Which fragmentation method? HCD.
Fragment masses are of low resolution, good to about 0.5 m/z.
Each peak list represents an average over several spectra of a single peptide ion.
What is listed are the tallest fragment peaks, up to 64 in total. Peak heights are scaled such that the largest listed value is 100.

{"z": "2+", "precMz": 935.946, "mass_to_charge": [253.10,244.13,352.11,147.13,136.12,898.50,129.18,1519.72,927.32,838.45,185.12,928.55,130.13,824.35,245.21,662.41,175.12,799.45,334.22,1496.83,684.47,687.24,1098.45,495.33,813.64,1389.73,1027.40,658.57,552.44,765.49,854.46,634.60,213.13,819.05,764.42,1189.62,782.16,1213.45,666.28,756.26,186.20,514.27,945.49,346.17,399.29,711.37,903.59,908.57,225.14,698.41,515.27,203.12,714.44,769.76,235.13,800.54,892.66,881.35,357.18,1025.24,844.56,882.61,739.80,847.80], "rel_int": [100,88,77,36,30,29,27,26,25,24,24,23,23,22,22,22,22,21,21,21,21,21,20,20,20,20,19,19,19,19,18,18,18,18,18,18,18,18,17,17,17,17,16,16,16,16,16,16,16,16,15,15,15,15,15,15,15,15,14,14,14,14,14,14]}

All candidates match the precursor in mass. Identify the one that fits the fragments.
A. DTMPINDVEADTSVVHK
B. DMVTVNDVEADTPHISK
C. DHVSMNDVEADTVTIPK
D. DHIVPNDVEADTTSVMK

Best fit: C
Matching the b and y ions to the spectrum gives 2 for A, 4 for B, 15 for C and 3 for D.

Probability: 0.99
Peak assignments: y1 = 147.13; y2 = 244.13; y3 = 357.18; y8 = 844.56; y14 = 1519.72; b2 = 253.10; b3 = 352.11; b7 = 799.45; b8 = 898.50; b9 = 1027.40; b9^2 = 514.27; b10 = 1098.45; b11 = 1213.45; y1-H2O = 129.18; b2-H2O = 235.13; b3-H2O = 334.22; b6-H2O = 666.28; b8-NH3 = 881.35; a2 = 225.14